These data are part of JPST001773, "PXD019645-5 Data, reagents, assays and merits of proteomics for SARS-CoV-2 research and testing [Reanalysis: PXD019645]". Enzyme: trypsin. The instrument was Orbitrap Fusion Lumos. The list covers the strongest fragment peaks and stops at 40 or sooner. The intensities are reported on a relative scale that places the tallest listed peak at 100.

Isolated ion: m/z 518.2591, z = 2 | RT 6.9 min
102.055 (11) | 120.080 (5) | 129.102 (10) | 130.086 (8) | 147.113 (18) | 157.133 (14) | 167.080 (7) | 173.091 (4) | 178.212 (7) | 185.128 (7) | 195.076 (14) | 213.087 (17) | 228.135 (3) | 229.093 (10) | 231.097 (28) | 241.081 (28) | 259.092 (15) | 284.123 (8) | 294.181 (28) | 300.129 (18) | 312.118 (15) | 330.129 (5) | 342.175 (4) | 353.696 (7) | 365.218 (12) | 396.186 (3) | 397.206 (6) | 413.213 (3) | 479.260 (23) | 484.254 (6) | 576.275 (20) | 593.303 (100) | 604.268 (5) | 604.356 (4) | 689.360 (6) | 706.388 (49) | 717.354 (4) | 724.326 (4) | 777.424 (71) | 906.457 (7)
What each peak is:
- 147.113: y1+
- 294.181: y2+
- 365.218: y3+
- 479.260: y4+
- 593.303: y5+
- 706.388: y6+
- 353.696: y6++
- 777.424: y7+
- 259.092: b2+
- 330.129: b3+
- 129.102: y1-H2O+
- 130.086: y1-NH3+
- 576.275: y5-NH3+
- 689.360: y6-NH3+
- 241.081: b2-H2O+
- 312.118: b3-H2O+
- 724.326: b7-H2O+
- 102.055: a1+
- 231.097: a2+
- 157.133: internal AL-CO
- 185.128: internal AL
- 228.135: internal LN
- 229.093: internal NN
- 300.129: internal NNA
- 342.175: internal LNN
- 413.213: internal ALNN
- 120.080: immonium F
Possible sequences:
1) EEALNNAFK 0.99
Mods: none
Chemical formula: C45H70N12O16
Error: +0.4 ppm
Matched intensity: 85%
Bonds covered: 7 of 8
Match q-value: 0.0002
Observed mass: 1034.504 Da
Stretches of unproven order: none